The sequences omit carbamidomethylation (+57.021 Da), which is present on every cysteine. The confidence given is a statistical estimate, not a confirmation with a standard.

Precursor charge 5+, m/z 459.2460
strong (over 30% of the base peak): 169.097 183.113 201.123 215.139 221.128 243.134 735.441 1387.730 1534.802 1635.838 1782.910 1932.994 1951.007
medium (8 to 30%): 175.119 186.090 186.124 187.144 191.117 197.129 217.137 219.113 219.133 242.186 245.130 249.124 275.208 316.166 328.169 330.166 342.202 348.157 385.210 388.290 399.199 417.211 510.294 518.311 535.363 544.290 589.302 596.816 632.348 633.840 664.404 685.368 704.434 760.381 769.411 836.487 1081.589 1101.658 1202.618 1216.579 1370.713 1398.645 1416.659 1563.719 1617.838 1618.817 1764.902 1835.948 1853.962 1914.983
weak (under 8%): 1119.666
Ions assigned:
169.097: internal PA
186.124: internal GK
191.117: internal AF-CO
197.129: internal VP
215.139: a2
219.113: internal AF
221.128: internal FT-CO
242.186: internal LK
243.134: b2
249.124: internal FT
275.208: y2
316.166: internal PAF
342.202: b3
348.157: internal AEF
388.290: y3
417.211: internal PAFT
510.294: b5
535.363: y4
664.404: y5
685.368: y12-H2O^2
735.441: y6
836.487: y7
1202.618: y10
1370.713: y12-NH3
1387.730: y12
1534.802: y13
1617.838: y14-H2O
1618.817: y14-NH3
1635.838: y14
1764.902: y15-H2O
1782.910: y15
1835.948: y16-H2O
1853.962: y16
1932.994: y17-H2O
1951.007: y17
Match: IEVPAFTFGKDNHTAEFLKK [confident]
PTMs: none
Monoisotopic mass: 2291.1950 Da
Error: -0.6 ppm
Bonds covered: 14 of 19
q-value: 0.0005
Protein's organism: Nematostella vectensis
Measured neutral mass: 2291.194 Da

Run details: The biological source of the sample is Nematostella vectensis. Digestion was done with trypsin. Mass spectrometer: Q Exactive. Charge deconvolution was applied to those fragments whose charge was readable.